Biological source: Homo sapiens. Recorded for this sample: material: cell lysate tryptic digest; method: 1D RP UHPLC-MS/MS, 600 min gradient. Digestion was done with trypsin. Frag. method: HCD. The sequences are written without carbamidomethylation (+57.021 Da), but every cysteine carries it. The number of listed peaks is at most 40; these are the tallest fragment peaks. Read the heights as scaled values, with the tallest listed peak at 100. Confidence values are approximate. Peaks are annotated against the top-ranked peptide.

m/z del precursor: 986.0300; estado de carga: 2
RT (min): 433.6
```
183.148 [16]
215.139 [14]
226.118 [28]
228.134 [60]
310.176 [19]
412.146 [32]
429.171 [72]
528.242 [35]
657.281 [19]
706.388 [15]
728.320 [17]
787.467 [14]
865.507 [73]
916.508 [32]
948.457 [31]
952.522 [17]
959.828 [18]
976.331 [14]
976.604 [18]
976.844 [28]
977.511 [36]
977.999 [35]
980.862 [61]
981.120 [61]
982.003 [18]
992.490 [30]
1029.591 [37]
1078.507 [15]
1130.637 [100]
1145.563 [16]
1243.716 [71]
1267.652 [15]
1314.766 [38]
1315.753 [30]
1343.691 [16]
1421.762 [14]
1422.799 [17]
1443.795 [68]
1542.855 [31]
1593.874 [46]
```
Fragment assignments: y6 787.467, y7 +E 916.508, y8 +L 1029.591, y9 +T 1130.637, y10 +I 1243.716, y11 +A 1314.766, y12 +E 1443.795, y13 +V 1542.855, b3 +(+43.01)-QQE 429.171, b4 +V 528.242, b5 +E 657.281, b6 +A 728.320, b3-NH3 412.146, precursor-NH3^2+ 977.511, internal IT 215.139
Putative IDs:
- (+43.01)-QQEVEAITLELEELKR (99%)
PTMs: carbamylation on the N-terminus
Molecular formula: C84H143N23O31
Theoretical neutral mass: 1970.0320 Da
Precursor error: +6.8 ppm
Share of listed intensity explained: 47%
From protein: Structural maintenance of chromosomes protein 2 (SMC2, O95347)
Residues: 816-831
Neutral mass: 1970.045 Da
Order not fixed by the main ion series: Q1-E3, L11-R16